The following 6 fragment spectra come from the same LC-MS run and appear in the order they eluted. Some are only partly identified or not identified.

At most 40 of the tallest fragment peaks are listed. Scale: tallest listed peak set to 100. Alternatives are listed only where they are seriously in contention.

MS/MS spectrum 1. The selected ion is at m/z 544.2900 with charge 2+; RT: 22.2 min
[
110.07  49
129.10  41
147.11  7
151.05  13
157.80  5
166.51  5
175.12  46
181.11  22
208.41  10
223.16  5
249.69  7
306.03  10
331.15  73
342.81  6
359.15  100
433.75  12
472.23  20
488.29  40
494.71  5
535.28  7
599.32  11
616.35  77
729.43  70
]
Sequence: none found

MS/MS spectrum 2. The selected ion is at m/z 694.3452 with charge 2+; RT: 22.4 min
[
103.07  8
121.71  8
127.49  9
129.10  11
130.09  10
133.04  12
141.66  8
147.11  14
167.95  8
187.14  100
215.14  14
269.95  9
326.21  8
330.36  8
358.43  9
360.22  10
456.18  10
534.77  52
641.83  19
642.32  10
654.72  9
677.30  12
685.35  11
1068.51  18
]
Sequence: no reliable match

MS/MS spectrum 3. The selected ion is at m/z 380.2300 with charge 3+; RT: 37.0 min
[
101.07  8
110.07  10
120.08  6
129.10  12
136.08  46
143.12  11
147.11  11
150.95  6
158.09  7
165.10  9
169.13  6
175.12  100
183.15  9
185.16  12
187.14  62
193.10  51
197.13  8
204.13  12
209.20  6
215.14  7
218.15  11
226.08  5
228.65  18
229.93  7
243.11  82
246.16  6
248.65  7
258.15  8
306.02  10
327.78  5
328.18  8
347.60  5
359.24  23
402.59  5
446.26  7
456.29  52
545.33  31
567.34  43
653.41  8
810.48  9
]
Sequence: unknown

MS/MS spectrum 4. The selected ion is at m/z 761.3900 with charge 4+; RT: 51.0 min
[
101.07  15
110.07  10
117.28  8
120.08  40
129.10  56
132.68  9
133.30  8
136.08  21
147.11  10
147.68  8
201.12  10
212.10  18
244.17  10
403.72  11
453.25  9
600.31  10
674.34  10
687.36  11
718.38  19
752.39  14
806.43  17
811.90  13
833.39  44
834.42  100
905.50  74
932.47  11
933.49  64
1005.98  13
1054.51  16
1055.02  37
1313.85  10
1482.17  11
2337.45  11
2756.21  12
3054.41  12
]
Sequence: unknown

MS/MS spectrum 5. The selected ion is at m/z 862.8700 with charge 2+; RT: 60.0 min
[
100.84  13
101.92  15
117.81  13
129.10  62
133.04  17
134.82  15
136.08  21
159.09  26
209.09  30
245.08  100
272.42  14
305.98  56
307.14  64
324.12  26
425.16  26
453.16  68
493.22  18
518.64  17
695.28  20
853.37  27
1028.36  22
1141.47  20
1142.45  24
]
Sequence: unassigned

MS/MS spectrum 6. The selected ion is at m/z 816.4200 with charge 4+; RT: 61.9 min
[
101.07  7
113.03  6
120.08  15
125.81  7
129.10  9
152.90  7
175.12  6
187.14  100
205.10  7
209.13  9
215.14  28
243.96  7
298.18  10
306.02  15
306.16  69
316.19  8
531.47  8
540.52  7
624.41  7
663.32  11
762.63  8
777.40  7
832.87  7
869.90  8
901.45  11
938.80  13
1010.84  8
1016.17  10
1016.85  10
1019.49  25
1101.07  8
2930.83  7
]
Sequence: no peptide assigned

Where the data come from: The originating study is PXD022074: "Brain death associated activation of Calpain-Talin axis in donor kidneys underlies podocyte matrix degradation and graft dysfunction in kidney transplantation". Sample from Homo sapiens. Sample details: run type: fraction series; material: kidney cortex biopsy, pooled; fraction: gel slice 19. Digestion was done with trypsin. Mass spectrometer used: Q Exactive HF.